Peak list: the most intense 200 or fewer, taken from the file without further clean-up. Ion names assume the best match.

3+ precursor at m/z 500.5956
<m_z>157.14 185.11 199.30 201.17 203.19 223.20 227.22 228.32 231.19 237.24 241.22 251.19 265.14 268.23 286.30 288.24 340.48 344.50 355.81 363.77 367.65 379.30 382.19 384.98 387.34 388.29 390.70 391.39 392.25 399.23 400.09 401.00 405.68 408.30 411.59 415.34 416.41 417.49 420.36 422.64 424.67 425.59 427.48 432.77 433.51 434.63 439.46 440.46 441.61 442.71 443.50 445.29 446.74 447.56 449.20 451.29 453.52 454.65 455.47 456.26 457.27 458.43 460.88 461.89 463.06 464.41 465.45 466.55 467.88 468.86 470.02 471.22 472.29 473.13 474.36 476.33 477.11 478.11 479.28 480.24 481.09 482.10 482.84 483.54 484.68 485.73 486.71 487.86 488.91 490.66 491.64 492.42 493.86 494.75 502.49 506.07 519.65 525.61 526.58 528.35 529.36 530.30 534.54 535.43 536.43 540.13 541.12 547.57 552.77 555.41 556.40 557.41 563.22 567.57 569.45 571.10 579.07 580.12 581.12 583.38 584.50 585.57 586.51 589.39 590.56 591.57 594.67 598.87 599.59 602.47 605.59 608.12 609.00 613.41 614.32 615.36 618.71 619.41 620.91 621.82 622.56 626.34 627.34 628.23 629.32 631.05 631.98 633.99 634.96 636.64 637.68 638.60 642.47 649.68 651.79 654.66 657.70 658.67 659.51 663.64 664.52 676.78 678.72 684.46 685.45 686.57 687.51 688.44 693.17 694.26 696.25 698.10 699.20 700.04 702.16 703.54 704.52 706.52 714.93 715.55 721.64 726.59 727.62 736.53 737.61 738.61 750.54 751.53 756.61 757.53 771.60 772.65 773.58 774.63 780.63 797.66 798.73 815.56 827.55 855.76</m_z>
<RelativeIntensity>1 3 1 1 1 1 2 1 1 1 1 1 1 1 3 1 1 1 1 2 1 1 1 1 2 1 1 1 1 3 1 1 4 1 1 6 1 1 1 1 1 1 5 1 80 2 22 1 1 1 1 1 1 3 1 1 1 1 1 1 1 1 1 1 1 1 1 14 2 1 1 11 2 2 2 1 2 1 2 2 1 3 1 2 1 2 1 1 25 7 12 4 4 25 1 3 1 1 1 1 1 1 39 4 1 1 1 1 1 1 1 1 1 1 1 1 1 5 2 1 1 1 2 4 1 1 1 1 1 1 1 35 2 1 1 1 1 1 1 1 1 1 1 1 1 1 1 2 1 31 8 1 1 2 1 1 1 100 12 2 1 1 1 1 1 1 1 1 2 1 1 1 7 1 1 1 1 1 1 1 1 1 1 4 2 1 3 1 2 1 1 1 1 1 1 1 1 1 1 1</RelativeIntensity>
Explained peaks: 589.39 (y6); 506.07 (y11++); 534.54 (y12++); 608.12 (y13++); 658.67 (y14++); 439.46 (y14+++); 286.30 (b3); 433.51 (b4); 490.66 (b5); 663.64 (b15++); 427.48 (y4-H2O); 471.22 (y15-H2O+++); 415.34 (b4-H2O); 494.75 (p-H2O+++); 416.41 (b4-H2O iso1); 434.63 (b4 iso1); 590.56 (y6 iso1)
Call: ALTFGGGVAHSGNVGR
How sure: high
PTMs: none
Error: +0.6 ppm
Bonds covered: 6 of 15
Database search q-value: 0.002
Protein: ATP synthase subunit beta (atpB, C7B2G1)
Residues: 5-20
Species: Selaginella moellendorffii
Order taken from the database: A1-L2, G6-H10, S11-G15

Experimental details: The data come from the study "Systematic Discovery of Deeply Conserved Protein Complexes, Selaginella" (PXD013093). The analysed material came from Selaginella moellendorffii. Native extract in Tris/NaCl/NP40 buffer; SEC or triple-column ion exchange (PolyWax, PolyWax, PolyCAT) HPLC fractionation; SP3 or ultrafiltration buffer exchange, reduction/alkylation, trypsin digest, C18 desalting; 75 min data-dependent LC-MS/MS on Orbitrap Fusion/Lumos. Experimental condition: run type: fraction series; material: green tissue; extract: native protein extract, size exclusion chromatography; fraction: SEC fraction 05. The sample was digested using trypsin. The data come from Orbitrap Fusion Lumos. Fragments were measured at unit resolution, so match them within 0.5 m/z.